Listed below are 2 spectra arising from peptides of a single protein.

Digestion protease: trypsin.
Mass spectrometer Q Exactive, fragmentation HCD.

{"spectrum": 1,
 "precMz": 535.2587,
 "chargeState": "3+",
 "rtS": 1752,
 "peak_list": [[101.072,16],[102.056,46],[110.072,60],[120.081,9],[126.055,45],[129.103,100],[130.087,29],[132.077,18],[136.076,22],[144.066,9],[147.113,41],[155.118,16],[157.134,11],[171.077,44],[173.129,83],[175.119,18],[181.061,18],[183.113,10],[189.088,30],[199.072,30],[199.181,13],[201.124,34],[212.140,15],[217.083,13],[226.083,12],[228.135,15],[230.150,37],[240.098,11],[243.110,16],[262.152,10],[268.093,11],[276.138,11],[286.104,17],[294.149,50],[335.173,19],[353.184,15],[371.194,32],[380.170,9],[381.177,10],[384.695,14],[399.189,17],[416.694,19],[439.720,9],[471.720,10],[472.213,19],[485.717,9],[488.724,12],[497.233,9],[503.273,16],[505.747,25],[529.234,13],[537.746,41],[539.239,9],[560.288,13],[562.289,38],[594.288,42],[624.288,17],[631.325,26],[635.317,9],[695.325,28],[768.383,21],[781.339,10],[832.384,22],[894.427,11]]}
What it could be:
- ESSLLNQHAC(cam)AVM(ox)K (99%)
Annotated peaks: 101.072 imm Q, 102.056 a1, 110.072 imm H, 129.103 y1-H2O, 130.087 y1-NH3, 147.113 y1, 189.088 a2, 199.072 b2-H2O, 217.083 b2, 230.150 y2-CH4SO, 276.138 y2-H2O, 286.104 b3-H2O, 294.149 y2, 380.170 int(NQH), 384.695 y7-CH4SO++, 399.189 b4-H2O, 416.694 y7++, 472.213 y8-NH3++, 505.747 y9-CH4SO++, 529.234 y9-NH3++, 537.746 y9++, 560.288 y5-CH4SO, 562.289 y10-CH4SO++, 594.288 y10++, 624.288 y5, 631.325 y6-CH4SO, 695.325 y6, 768.383 y7-CH4SO, 832.384 y7

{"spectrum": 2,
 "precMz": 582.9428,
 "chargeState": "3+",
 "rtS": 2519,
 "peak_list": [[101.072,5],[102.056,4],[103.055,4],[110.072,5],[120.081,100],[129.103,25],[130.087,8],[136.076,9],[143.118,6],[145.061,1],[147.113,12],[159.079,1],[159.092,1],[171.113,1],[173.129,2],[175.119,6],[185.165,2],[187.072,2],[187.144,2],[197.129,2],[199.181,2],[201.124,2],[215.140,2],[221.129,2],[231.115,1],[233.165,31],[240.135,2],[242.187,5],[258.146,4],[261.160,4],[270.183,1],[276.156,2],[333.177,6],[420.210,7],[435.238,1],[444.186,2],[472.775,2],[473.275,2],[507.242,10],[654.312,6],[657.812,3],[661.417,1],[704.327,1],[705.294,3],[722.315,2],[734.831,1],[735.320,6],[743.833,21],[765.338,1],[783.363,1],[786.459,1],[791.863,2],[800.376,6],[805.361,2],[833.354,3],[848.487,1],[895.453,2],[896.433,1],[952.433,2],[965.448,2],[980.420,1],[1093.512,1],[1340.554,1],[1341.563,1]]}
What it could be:
- FLGDRDFNQFSSGEK (99%)
Annotated peaks: 101.072 imm Q, 102.056 imm E, 120.081 imm F, 129.103 y1-H2O, 130.087 y1-NH3, 143.118 int(LG-CO), 145.061 int(SG), 147.113 y1, 171.113 int(LG), 187.072 int(GE), 233.165 a2, 258.146 y2-H2O, 261.160 b2, 276.156 y2, 333.177 y3, 420.210 y4, 444.186 int(GDRD), 507.242 y5, 654.312 y6, 657.812 y11++, 734.831 y13-H2O++, 735.320 y13-NH3++, 743.833 y13++, 765.338 y7-NH3, 800.376 y14++, 965.448 b8, 1093.512 b9

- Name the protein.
  Alpha-fetoprotein (AFP, P02771, Homo sapiens).

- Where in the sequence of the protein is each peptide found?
  ESSLLNQHACAVMK (215-228), FLGDRDFNQFSSGEK (333-347).

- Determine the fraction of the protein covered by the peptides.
  Residues covered: 29; residues in the protein: 609; coverage: 5%.